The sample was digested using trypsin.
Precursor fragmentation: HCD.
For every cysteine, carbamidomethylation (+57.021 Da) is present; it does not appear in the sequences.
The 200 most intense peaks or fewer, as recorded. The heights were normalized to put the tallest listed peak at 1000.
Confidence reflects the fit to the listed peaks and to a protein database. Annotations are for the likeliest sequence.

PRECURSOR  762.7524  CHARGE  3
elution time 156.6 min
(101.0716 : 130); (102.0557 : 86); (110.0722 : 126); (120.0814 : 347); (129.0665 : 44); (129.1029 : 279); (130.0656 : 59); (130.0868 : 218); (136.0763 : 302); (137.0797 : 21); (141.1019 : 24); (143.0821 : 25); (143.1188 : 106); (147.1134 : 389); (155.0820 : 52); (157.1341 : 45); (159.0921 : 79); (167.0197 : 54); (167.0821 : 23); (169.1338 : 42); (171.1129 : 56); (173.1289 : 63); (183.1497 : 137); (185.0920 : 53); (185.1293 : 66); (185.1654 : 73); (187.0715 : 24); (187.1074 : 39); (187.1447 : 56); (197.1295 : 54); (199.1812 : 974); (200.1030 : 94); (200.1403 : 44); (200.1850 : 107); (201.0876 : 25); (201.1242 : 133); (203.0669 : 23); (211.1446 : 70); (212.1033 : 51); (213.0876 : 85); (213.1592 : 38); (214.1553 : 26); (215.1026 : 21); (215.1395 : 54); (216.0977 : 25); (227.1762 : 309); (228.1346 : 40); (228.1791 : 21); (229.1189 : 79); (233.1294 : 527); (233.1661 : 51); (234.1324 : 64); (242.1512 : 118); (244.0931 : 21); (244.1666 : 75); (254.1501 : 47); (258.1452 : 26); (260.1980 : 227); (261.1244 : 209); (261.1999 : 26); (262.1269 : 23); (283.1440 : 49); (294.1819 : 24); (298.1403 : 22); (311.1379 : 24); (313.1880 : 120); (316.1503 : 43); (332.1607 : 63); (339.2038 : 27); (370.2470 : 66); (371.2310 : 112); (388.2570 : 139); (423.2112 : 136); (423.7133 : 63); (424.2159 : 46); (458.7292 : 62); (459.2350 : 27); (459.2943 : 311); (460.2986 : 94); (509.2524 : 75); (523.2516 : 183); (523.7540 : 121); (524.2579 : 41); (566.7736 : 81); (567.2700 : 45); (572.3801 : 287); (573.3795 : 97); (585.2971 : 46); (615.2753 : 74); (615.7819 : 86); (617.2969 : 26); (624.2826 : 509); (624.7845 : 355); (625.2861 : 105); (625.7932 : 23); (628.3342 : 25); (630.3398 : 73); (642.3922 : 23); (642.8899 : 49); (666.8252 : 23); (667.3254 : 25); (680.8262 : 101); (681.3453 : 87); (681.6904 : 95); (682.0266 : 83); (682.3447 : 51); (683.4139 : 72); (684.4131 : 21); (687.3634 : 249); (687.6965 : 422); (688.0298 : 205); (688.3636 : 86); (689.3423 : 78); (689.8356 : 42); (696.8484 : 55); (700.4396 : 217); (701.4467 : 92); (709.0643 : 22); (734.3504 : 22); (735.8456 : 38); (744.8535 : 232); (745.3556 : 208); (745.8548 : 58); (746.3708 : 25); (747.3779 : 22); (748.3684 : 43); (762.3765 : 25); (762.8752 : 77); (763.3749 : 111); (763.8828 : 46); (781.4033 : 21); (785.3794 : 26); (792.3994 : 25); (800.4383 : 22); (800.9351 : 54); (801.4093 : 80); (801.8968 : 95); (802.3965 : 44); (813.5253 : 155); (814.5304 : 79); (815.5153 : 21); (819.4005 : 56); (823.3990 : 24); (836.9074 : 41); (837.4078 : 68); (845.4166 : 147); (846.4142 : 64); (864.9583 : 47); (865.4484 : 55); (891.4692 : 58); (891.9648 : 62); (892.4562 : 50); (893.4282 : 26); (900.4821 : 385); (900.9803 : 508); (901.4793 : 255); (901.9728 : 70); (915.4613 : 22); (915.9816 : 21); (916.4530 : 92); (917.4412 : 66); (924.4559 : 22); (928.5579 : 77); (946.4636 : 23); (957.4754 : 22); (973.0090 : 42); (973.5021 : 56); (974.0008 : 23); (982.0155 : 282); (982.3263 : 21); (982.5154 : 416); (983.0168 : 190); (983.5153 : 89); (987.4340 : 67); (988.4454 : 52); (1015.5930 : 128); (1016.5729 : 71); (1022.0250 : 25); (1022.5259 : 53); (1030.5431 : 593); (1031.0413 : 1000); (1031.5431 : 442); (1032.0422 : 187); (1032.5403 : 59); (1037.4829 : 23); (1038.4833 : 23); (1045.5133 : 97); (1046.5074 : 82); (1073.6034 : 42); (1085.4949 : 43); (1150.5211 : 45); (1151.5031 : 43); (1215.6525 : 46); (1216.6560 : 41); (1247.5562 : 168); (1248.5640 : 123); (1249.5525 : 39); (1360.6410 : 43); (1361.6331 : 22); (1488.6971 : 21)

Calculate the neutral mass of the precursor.
It comes to 2285.235 Da, via (m/z − 1.00728) × 3.

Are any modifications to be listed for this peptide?
No, nothing to report.

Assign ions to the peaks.
| m/z | ion |
|---|---|
| 101.07 | Imm-Q |
| 102.06 | Imm-E |
| 129.10 | y1-H2O |
| 130.09 | y1-NH3 |
| 136.08 | Imm-Y |
| 137.08 | Imm-Y+i |
| 147.11 | y1 |
| 199.18 | a2 |
| 200.19 | a2+i |
| 227.18 | b2 |
| 228.18 | b2+i |
| 260.20 | y2 |
| 261.20 | y2+i |
| 298.14 | SDL-H2O internal |
| 313.19 | QLA internal |
| 316.15 | SDL internal |
| 332.16 | PYA internal |
| 370.25 | y3-H2O |
| 371.23 | y3-NH3 |
| 388.26 | y3 |
| 459.29 | y4 |
| 460.30 | y4+i |
| 572.38 | y5 |
| 573.38 | y5+i |
| 683.41 | y6-NH3 |
| 684.41 | y6-NH3+i |
| 687.36 | y18³⁺ |
| 687.70 | y18³⁺+i |
| 688.03 | y18³⁺+2i |
| 688.36 | y18³⁺+3i |
| 700.44 | y6 |
| 701.45 | y6+i |
| 800.44 | y14²⁺ |
| 813.53 | y7 |
| 814.53 | y7+i |
| 864.96 | y15²⁺ |
| 891.47 | y16-H2O²⁺ |
| 891.96 | y16-H2O²⁺+i |
| 900.48 | y16²⁺ |
| 900.98 | y16²⁺+i |
| 901.48 | y16²⁺+2i |
| 901.97 | y16²⁺+3i |
| 928.56 | y8 |
| 973.01 | y17-H2O²⁺ |
| 973.50 | y17-NH3²⁺ |
| 974.00 | y17-NH3²⁺+i |
| 982.02 | y17²⁺ |
| 982.52 | y17²⁺+i |
| 983.02 | y17²⁺+2i |
| 983.52 | y17²⁺+3i |
| 1015.59 | y9 |
| 1022.03 | y18-NH3²⁺ |
| 1022.53 | y18-NH3²⁺+i |
| 1030.54 | y18²⁺ |
| 1031.04 | y18²⁺+i |
| 1031.54 | y18²⁺+2i |
| 1032.04 | y18²⁺+3i |
| 1215.65 | y11 |
| 1216.66 | y11+i |

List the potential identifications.
* LLPYAERLDAESDLQLAQIK: 99%